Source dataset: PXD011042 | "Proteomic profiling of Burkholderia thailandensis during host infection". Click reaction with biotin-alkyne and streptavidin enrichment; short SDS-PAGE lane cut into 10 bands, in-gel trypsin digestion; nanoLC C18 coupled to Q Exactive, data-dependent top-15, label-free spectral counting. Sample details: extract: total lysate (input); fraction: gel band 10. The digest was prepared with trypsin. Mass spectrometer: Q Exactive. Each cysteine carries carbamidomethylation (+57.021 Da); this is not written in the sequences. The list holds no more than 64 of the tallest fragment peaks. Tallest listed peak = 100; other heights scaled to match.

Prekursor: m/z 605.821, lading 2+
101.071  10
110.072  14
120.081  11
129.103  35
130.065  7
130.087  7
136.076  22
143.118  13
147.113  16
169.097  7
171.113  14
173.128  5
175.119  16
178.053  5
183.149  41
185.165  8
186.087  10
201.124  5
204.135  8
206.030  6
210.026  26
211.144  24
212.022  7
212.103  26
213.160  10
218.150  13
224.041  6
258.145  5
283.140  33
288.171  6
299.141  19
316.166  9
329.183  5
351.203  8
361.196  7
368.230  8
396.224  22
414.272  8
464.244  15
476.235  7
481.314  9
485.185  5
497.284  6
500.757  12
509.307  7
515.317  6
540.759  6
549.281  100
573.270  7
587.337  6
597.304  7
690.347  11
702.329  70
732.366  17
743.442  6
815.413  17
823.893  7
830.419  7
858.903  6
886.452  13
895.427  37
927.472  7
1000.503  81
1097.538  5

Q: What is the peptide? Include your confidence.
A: LPNALPEEEAK, probability 0.99

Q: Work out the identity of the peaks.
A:
y1-H2O	129.103
y1-NH3	130.087
y1	147.113
a2	183.149
NA internal	186.087
y2-NH3	201.124
b2	211.144
PN internal	212.103
y2	218.150
PNA internal	283.140
y3-H2O	329.183
a4	368.230
b4	396.224
y4	476.235
a5	481.314
PEEE internal	485.185
y9++	500.757
b5	509.307
y10-NH3++	540.759
y10++	549.281
parent-NH3++	597.304
y6	702.329
y7	815.413
y8	886.452
y9	1000.503
y10	1097.538

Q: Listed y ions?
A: y1, y2, y4, y6, y7, y8, y9 and y10.